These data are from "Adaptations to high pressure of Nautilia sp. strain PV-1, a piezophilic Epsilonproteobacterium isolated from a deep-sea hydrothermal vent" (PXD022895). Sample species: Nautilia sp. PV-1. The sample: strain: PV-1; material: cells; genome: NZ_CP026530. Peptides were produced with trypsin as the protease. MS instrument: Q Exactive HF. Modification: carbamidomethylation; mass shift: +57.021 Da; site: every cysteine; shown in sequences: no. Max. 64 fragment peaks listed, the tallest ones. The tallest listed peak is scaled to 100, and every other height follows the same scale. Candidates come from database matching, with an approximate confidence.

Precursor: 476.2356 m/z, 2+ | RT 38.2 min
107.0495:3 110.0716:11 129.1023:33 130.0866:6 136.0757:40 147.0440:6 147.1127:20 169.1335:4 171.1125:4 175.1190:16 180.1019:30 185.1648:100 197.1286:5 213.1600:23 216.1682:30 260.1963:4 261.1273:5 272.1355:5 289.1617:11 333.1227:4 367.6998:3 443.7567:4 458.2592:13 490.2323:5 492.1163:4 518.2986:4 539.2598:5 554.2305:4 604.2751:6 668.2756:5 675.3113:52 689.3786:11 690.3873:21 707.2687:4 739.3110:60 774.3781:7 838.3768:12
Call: LVANM[Oxidation]MEK (confidence 0.65) / LVANMM[Oxidation]EK (confidence 0.35)
Fragment annotation for the leading candidate:
107.0495 3 unknown
110.0716 11 unknown
129.1023 33 y1-H2O
130.0866 6 y1-NH3
136.0757 40 unknown
147.0440 6 unknown
147.1127 20 y1
169.1335 4 unknown
171.1125 4 unknown
175.1190 16 unknown
180.1019 30 unknown
185.1648 100 a2
197.1286 5 unknown
213.1600 23 b2
216.1682 30 unknown
260.1963 4 unknown
261.1273 5 unknown
272.1355 5 unknown
289.1617 11 unknown
333.1227 4 int(ANM[Oxidation])
367.6998 3 unknown
443.7567 4 unknown
458.2592 13 unknown
490.2323 5 y4-CH4SO
492.1163 4 unknown
518.2986 4 unknown
539.2598 5 unknown
554.2305 4 y4
604.2751 6 y5-CH4SO
668.2756 5 y5
675.3113 52 y6-CH4SO
689.3786 11 unknown
690.3873 21 unknown
707.2687 4 unknown
739.3110 60 y6
774.3781 7 y7-CH4SO
838.3768 12 y7